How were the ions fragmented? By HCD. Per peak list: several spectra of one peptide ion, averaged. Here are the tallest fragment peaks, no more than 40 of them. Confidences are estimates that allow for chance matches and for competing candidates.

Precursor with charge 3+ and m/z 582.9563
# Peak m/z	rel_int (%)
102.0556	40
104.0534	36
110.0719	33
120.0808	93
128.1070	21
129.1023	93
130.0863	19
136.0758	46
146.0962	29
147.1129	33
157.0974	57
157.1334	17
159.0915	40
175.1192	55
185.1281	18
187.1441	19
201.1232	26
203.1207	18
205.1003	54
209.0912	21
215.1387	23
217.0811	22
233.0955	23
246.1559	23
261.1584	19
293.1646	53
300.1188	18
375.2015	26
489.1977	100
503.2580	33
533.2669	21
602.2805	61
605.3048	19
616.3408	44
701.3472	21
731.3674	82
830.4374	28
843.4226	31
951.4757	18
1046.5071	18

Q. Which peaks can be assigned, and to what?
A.
175.1192 y1
246.1559 y2
375.2015 y3
503.2580 y4
616.3408 y5
731.3674 y6
830.4374 y7
1046.5071 y9
489.1977 b4
602.2805 b5
701.3472 b6
209.0912 b2-H2O
217.0811 internal-SE
102.0556 Imm-E
120.0808 Imm-F

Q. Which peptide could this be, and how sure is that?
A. [Acetyl]-PSFDIVSEVDLQEAR
Est. probability: 99%

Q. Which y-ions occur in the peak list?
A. y1, y2, y3, y4, y5, y6, y7 and y9.

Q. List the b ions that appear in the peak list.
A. b4, b5 and b6.

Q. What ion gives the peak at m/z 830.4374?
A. m/z 830.4374, ion y7, the last 7 residues (VDLQEAR), charge 1+.

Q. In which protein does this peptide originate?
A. Nucleotide-binding protein YajQ (yajQ, P0A8E7), residues 2 to 16.